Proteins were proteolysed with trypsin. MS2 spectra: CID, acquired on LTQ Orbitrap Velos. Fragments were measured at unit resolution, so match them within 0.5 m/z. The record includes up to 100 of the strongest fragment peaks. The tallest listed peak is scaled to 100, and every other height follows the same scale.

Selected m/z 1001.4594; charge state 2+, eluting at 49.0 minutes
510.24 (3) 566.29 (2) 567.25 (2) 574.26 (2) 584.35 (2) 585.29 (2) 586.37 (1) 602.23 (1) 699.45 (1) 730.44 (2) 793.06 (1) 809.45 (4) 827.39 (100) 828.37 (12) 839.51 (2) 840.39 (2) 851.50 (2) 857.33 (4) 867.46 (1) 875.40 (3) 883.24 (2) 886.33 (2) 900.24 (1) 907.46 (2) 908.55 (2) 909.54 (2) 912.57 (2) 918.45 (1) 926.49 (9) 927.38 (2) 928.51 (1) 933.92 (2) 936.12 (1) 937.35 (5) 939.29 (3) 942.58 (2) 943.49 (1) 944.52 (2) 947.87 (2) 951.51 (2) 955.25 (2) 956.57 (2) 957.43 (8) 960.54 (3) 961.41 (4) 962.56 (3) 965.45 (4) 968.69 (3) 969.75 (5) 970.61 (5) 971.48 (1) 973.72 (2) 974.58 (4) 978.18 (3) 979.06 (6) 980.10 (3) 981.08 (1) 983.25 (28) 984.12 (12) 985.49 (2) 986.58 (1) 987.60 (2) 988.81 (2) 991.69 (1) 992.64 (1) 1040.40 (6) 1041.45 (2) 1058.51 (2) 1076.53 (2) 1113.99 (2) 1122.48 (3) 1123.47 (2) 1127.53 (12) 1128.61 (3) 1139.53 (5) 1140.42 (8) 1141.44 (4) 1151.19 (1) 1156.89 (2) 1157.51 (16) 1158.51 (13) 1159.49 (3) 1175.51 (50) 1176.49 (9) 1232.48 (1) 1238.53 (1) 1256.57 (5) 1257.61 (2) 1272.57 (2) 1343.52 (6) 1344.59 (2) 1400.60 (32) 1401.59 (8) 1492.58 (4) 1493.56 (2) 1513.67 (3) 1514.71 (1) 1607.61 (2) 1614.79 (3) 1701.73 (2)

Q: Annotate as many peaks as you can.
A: [(510.24, "y4"), (730.44, "y6 +GY"), (827.39, "y7 +P"), (926.49, "y8 +V"), (1127.53, "y10 +SN"), (1256.57, "y11 +E"), (1343.52, "y12 +S"), (1400.60, "y13 +G"), (1513.67, "y14 +I"), (1614.79, "y15 +T"), (1701.73, "y16 +S"), (875.40, "b9"), (1076.53, "b11 +SN"), (1175.51, "b12 +V"), (1492.58, "b15 +PGY"), (809.45, "y7-H2O"), (857.33, "b9-H2O"), (1058.51, "b11-H2O"), (1157.51, "b12-H2O"), (828.37, "y7 13C"), (927.38, "y8 13C"), (1128.61, "y10 13C"), (1176.49, "b12 13C"), (1257.61, "y11 13C"), (1344.59, "y12 13C"), (1401.59, "y13 13C"), (1493.56, "b15 13C"), (1514.71, "y14 13C")]

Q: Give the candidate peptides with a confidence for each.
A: NGESTIGSESNVPGYDTFK, probability 99%

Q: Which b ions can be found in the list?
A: b9, b11, b12 and b15.

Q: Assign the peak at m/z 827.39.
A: mz=827.39; ion=y7; description=the last 7 residues (PGYDTFK), charge 1+